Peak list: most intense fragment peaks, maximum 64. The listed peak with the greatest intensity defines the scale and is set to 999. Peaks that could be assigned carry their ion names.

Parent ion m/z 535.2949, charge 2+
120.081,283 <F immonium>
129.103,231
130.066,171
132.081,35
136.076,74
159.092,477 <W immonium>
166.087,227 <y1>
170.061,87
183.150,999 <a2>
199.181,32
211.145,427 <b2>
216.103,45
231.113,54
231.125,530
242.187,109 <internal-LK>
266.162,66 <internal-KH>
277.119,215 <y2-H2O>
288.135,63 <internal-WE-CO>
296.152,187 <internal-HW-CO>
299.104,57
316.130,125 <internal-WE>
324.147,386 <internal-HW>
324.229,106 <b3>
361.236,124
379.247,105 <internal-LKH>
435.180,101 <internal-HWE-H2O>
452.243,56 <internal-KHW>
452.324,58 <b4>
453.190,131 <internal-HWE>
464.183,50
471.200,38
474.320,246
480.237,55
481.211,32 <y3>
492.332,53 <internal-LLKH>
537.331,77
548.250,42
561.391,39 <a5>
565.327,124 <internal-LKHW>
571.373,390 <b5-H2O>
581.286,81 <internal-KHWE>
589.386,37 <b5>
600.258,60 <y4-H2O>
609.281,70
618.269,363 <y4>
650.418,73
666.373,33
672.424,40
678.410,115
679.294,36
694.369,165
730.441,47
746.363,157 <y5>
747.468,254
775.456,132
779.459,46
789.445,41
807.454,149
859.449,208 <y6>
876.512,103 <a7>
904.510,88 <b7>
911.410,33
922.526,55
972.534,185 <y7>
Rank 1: PLLKHWEF
Estimated probability: 0.99
Chemical formula: C54H76N12O11
Monoisotopic mass: 1068.5757 Da
Precursor error: -0.4 ppm
Intensity explained: 65%
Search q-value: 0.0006
Protein: HLA class II histocompatibility antigen, DR alpha chain (HLA-DRA, P01903)
Residues: 198-205
Protein's organism: Homo sapiens
Order not fixed by the main ion series: W6-E7

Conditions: The analysed material came from Homo sapiens. Conditions of this sample: material: lung tumor tissue; clinical group: non-small cell lung carcinoma; extract: MHC class I immunoprecipitation (W6/32), eluted peptides. Peptides analyzed as is, no protease digest. For these measurements the instrument was orbitrap.